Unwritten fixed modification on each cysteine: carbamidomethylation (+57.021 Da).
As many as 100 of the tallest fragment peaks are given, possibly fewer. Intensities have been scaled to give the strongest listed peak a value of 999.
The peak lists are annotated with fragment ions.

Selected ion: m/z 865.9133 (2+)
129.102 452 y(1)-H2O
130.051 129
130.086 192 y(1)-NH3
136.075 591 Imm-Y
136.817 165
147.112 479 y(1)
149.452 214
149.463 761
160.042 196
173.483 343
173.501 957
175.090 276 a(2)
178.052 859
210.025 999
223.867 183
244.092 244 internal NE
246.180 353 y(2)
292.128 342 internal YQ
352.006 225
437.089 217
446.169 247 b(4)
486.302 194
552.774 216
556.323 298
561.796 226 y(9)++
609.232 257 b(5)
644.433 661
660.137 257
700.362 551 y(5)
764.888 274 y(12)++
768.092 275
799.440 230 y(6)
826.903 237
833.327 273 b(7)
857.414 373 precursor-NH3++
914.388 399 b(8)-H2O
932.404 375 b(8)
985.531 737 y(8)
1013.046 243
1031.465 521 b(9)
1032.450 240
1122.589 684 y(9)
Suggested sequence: AMNEYHSVVYYQVK
Confidence: secure, 99%
Molecular formula: C79H115N19O23S
Mass error: -0.8 ppm
Stretches of unproven order: A1-M2, N3-E4, Y10-Q12

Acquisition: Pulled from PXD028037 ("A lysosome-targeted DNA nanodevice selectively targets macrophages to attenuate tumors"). This sample is of Mus musculus origin. Digestion was done with trypsin. Mass spectrometer: Orbitrap Fusion Lumos. Fragmentation method: HCD.